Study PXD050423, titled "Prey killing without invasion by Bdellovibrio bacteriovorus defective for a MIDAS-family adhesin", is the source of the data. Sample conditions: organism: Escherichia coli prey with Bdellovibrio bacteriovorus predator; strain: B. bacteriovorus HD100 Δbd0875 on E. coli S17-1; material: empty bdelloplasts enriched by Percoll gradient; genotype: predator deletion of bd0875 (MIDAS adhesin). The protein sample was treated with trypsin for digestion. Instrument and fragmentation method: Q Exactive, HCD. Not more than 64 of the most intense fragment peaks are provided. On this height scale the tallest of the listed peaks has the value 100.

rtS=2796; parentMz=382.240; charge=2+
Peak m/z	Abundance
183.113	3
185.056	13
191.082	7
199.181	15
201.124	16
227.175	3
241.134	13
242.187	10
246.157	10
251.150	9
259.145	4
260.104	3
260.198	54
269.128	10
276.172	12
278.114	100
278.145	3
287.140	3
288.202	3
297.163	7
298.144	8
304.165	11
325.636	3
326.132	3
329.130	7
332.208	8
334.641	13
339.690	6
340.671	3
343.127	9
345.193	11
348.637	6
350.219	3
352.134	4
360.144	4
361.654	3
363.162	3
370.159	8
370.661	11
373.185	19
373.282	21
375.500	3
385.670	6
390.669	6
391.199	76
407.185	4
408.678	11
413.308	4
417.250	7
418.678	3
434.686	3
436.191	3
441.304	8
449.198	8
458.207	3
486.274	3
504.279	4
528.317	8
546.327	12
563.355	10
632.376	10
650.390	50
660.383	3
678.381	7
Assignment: GYGLLLK [45%]
Neutral mass: 762.465 Da
Annotated peaks: 242.187 = y2-H2O | 260.104 = b3-H2O | 260.198 = y2 | 278.114 = b3 | 373.185 = b4-H2O | 373.282 = y3 | 391.199 = b4 | 486.274 = b5-H2O | 504.279 = b5